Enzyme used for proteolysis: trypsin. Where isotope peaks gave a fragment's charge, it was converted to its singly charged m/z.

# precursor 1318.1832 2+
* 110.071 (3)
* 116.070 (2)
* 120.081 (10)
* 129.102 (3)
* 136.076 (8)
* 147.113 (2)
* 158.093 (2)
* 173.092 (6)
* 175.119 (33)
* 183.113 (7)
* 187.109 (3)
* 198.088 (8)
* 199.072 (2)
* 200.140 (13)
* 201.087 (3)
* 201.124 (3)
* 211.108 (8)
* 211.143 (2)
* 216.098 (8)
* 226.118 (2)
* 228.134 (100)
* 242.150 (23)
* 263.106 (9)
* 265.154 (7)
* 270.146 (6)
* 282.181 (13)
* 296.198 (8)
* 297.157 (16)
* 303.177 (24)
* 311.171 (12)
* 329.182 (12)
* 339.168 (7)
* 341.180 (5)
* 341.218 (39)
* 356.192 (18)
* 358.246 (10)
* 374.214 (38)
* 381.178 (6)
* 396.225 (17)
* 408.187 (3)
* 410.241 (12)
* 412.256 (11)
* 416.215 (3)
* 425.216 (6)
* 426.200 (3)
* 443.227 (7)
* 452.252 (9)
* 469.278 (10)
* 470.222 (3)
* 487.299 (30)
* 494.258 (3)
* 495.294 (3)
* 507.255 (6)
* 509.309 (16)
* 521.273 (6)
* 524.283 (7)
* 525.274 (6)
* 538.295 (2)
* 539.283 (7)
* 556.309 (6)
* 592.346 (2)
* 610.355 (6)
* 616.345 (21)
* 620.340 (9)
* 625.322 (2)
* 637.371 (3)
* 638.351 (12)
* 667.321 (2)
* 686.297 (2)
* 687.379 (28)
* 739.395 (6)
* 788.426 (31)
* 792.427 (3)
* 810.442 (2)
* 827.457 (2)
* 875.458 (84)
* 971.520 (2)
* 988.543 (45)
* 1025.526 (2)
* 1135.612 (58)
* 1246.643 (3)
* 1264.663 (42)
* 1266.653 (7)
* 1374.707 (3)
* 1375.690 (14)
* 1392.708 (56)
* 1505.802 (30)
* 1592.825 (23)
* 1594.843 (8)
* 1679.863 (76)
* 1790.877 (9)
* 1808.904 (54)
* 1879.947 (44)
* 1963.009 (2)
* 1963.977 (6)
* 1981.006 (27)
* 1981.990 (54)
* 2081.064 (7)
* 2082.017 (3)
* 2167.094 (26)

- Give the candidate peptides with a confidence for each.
  * LNLQSVTAESSLQEFLSTAELAQR [99%]

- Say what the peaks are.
  228.134 b2+ | 875.458 y8+ | 1679.863 y15+ | 1135.612 y10+ | 1392.708 y12+ | 1808.904 y16+ | 988.543 y9+ | 1879.947 y17+ | 1264.663 y11+ | 341.218 b3+ | 374.214 y3+ | 175.119 y1+ | 788.426 y7+ | 487.299 y4+ | 1505.802 y13+ | 687.379 y6+ | 1981.006 y18+ | 2167.094 y20+ | 303.177 y2+ | 242.150 int(LQ) | 1592.825 y14+ | 616.345 y5+ | 356.192 int(NLQ) | 1375.690 y12-NH3+ | 200.140 a2+ | 329.182 int(LQS) | 311.171 int(LQS-H2O) | 638.351 b6-NH3+ | 469.278 b4+ | 120.081 immonium F | 1790.877 y16-H2O+ | 452.252 b4-NH3+ | 198.088 int(QS-H2O) | 211.108 b2-NH3+ | 216.098 int(QS) | 443.227 int(NLQS) | 539.283 b5-NH3+ | 183.113 int(VT-H2O) | 1963.977 y18-NH3+ | 173.092 int(TA) | 739.395 b7-NH3+ | 556.309 b5+ | 201.087 int(AE) | 201.124 int(VT) | 187.109 int(SV) | 1246.643 y11-H2O+ | 1374.707 y12-H2O+ | 416.215 int(QSVT) | 637.371 b6-H2O+ | 810.442 b8-NH3+ | 1025.526 b10-H2O+ | 158.093 y1-NH3+ | 971.520 y9-NH3+ | 827.457 b8+ | 538.295 b5-H2O+

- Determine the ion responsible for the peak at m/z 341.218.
  At m/z 341.218: b3+, corresponding to the first 3 residues (LNL), charge 1+.